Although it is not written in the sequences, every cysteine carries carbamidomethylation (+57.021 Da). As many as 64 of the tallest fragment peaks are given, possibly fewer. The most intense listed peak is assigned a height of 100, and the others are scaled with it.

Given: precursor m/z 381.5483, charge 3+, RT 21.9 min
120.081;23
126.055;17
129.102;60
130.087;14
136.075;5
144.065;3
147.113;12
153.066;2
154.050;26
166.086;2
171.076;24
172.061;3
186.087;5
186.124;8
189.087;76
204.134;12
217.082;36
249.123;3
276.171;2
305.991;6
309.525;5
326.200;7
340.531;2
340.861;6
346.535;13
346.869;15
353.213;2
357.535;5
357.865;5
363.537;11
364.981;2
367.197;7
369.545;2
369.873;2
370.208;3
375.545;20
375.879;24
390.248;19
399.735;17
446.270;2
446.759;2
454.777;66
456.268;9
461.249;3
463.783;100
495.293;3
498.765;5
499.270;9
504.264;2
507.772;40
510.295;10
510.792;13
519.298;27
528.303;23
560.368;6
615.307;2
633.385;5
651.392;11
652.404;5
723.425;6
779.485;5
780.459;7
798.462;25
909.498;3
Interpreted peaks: 147.11 [y1 +K], 204.13 [y2 +G], 367.20 [y3 +Y], 495.29 [y4 +K], 651.39 [y5 +R], 326.20 [y5(2+)], 779.49 [y6 +K], 390.25 [y6(2+)], 463.78 [y7(2+) +F], 309.53 [y7(3+)], 528.30 [y8(2+) +E], 217.08 [b2 +SE], 498.77 [b8(2+)], 129.10 [y1-18], 130.09 [y1-17], 186.12 [y2-18], 519.30 [y8-18(2+)], 461.25 [b7-18(2+)], 189.09 [a2], 375.55 [parent-18(3+)], 276.17 [FK internal], 560.37 [FKRK internal], 120.08 [immonium F], 136.08 [immonium Y], 375.88 [parent-18(3+) isotope]
Peptide call: SEFKRKYGK
Chance of being right: 0.99
Modifications: none; Molecular formula: C52H83N15O14; Calculated mass: 1141.6244 Da; Backbone bonds with an ion: 8 of 8; Neutral mass: 1141.623 Da

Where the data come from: The origin of the sample is Homo sapiens. Cleaved with trypsin. Fragmentation method: HCD.